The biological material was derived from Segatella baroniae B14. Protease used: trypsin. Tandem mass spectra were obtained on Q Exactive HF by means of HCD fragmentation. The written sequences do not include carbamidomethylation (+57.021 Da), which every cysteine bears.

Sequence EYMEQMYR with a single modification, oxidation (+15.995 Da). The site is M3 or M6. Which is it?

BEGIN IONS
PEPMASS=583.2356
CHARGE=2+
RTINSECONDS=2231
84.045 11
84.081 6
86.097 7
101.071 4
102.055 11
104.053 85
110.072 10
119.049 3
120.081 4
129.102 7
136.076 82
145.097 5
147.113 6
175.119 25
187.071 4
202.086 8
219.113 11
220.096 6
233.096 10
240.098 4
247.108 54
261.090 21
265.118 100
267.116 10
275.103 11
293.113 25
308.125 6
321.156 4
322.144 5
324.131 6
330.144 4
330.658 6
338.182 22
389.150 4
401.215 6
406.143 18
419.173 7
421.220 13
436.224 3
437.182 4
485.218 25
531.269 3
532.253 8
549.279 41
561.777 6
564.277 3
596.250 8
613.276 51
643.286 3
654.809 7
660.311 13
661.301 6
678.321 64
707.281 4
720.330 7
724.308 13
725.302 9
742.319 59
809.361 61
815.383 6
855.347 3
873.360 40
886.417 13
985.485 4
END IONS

The peptide is EYMEQM(ox)YR, with the modification on M6. M6, not M3, is consistent with y3 at 485.218, y4 at 613.276 and y5 at 742.319.

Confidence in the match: almost certain, 99%
Fragment annotation:
mz,ion
265.118,a2
104.053,imm(M)
136.076,imm(Y)
678.321,y5-CH4SO
809.361,y6-CH4SO
742.319,y5
613.276,y4
549.279,y4-CH4SO
873.360,y6
293.113,b2
175.119,y1
485.218,y3
338.182,y2
261.090,internal-ME
406.143,b3-H2O
724.308,y5-H2O
421.220,y3-CH4SO
275.103,b2-H2O
84.045,imm(E-H2O)
102.055,a1
233.096,internal-ME-CO
596.250,y4-NH3
437.182,y6^2
389.150,internal-MEQ
321.156,y2-NH3
101.071,imm(Q)
855.347,y6-H2O